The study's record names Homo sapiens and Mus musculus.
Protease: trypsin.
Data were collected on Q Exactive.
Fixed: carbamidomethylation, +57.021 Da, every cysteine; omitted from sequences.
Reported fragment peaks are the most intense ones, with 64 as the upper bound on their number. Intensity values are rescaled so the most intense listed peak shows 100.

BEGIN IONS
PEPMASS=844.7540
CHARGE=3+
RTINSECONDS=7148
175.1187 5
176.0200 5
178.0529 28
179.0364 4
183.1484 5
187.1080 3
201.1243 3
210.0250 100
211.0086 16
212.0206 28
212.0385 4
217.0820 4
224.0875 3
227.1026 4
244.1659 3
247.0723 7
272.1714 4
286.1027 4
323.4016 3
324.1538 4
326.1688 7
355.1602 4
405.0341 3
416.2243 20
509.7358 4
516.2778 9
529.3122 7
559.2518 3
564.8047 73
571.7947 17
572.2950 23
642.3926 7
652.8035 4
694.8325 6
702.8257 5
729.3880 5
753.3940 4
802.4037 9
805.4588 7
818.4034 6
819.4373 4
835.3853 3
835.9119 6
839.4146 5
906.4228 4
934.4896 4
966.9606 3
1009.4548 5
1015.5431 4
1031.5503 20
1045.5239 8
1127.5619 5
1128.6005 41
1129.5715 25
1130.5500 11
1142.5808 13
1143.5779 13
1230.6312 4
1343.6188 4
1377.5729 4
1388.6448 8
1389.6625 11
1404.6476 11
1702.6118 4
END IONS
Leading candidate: KKGLEM(+15.99)DPIDCTPPEYILPGSR
Assignment confidence: very likely
Molecular formula: C110H178N28O36S2 | Calculated mass: 2531.2400 Da | Backbone bonds with an ion: 10 of 21 | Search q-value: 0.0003
Peak labels: 175.12 = y1, 227.10 = int. PE, 324.15 = int. PPE, 326.17 = int. DPI, 416.22 = y4, 516.28 = y9^2+, 529.31 = y5, 564.80 = y10^2+, 572.30 = b10^2+, 642.39 = y6, 702.83 = b12^2+, 805.46 = y7, 818.40 = b7, 906.42 = y16-H2O^2+, 934.49 = y8, 1031.55 = y9, 1128.60 = y10, 1143.58 = b10, 1389.66 = y12, 1404.65 = b12